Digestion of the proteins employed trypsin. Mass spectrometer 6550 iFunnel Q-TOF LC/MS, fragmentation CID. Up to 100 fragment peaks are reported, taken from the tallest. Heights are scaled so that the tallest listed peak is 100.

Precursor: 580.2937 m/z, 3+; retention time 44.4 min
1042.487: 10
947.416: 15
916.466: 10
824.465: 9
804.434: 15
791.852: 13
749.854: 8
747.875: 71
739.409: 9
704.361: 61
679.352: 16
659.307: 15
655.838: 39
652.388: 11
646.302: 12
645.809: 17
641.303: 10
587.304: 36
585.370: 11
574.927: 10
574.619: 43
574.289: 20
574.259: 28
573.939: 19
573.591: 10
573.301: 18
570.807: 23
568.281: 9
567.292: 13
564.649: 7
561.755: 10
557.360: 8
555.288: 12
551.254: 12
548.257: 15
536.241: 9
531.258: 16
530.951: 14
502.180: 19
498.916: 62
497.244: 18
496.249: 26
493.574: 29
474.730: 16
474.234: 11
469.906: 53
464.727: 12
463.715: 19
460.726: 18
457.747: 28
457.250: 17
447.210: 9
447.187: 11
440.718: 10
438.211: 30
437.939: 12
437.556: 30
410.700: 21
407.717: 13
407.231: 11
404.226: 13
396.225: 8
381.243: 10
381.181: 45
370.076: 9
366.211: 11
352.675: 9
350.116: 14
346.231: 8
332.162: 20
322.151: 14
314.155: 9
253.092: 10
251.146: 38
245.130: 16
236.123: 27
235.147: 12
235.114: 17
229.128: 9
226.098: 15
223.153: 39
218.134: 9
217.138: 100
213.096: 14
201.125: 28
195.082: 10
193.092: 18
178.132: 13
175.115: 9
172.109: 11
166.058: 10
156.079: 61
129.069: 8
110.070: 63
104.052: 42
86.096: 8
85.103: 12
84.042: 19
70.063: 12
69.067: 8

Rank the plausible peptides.
MLSPHILGEGHYGTAR
P(correct): 0.99

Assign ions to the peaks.
70.063: imm(P)
86.096: imm(L/I)
104.052: imm(M)
110.070: imm(H)
217.138: a(2)
229.128: y(2)-NH3
245.130: b(2)
314.155: b(3)-H2O
322.151: int(SPH)
332.162: b(3)
352.675: y(6) 2+
381.181: y(7) 2+
404.226: y(4)
469.906: y(13) 3+
498.916: y(14) 3+
548.257: b(5)-H2O
567.292: y(5)
574.289: precursor-H2O 3+
574.619: precursor-NH3 3+
587.304: y(11) 2+
655.838: y(12) 2+
679.352: b(6)
704.361: y(6)
747.875: y(14) 2+
804.434: y(15) 2+
947.416: y(9)
1042.487: y(10)-H2O